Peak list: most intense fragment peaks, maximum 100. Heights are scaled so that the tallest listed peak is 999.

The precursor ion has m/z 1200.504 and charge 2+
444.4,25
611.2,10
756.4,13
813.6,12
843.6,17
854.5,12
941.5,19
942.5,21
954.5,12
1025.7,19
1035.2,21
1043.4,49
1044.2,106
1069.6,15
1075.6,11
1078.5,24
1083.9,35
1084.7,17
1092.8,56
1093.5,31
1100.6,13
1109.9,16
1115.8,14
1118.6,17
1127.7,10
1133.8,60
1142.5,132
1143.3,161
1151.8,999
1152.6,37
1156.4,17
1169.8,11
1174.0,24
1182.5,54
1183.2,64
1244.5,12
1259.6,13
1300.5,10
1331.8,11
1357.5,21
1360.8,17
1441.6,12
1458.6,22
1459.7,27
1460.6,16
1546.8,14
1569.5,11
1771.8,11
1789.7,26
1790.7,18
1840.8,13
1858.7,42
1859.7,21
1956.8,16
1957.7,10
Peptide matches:
* SKPIEEEETGSGSQSGGES[Phospho]PEAK (almost certain)
PTMs: phosphorylation on S19; Monoisotopic mass: 2399.0013 Da; Matched intensity: 62%; Cleavages seen: 6 of 22; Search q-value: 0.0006; Observed mass: 2398.993 Da; Order taken from the database: S1-K2, P3-E8, G10-Q14, S15-E18, P20-K23
Fragment ions: 444.4 y4, 756.4 y8-98, 942.5 b8, 1043.4 b9, 1044.2 y21-98^2 or y20^2, 1078.5 b22-98^2, 1083.9 y21-18^2, 1092.8 y21^2, 1151.8 precursor-98^2, 1259.6 y14-98, 1357.5 y14, 1360.8 y15-98, 1458.6 y15, 1459.7 b14, 1460.6 b14 13C, 1789.7 b18, 1790.7 b18 13C, 1858.7 b19-98, 1859.7 b19-98 13C

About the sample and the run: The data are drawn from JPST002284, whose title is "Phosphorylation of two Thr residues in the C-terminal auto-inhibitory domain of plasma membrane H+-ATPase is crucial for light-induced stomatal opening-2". The analysed material came from Arabidopsis thaliana. Recorded for this sample: material: guard cell protoplasts; extract: phosphopeptide enrichment (HAMMOC titania). Proteins were digested with trypsin. The experiment used LTQ Orbitrap as its mass spectrometer. The fragment scans are low resolution (about ±0.5 m/z).